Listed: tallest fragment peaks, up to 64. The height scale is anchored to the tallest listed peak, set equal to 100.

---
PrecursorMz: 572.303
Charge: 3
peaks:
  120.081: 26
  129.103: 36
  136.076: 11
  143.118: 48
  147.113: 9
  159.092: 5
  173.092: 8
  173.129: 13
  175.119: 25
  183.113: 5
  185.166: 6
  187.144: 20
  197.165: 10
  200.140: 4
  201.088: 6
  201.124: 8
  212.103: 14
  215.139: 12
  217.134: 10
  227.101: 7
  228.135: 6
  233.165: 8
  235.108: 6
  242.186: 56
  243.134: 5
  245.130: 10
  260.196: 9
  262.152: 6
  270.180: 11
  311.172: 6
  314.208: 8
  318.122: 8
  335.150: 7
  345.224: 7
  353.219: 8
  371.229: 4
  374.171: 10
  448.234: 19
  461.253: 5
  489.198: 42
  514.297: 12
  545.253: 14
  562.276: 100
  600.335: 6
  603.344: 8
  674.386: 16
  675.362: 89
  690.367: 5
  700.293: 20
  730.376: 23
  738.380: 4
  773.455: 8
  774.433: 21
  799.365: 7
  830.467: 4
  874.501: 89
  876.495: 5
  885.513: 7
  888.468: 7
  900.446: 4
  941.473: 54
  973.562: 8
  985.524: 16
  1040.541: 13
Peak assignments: 175.119 (y1), 335.150 (y2), 448.234 (y3), 562.276 (y4), 675.362 (y5), 774.433 (y6), 888.468 (y7), 985.524 (y8), 242.186 (b2), 730.376 (b6), 941.473 (b8), 1040.541 (b9), 318.122 (y2-17), 545.253 (y4-17), 200.140 (internal LN-28), 212.103 (internal PN), 217.134 (internal PF-28), 228.135 (internal LN), 245.130 (internal PF), 311.172 (internal PNV), 374.171 (internal PFE), 489.198 (internal PFED), 700.293 (internal PFEDPN), 120.081 (Imm-F)
Peptide candidates:
1. KIPFEDPNVLNLC[+57.0215]R (confidence 0.99)
Calculated mass: 1713.8872 Da | Share of listed intensity explained: 56% | Backbone bonds with an ion: 9 of 13 | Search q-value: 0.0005 | Precursor neutral mass: 1713.887 Da

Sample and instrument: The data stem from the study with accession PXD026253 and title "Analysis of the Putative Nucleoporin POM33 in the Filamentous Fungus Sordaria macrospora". The sample was sourced from Sordaria macrospora. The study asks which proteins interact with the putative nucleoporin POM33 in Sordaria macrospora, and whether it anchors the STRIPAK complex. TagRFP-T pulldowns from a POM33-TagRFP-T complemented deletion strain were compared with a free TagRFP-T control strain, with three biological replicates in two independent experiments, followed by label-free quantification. The proteins were cleaved with trypsin. MS/MS acquired on Q Exactive HF. Fragment peaks have been charge-reduced to 1+ wherever their charge could be determined.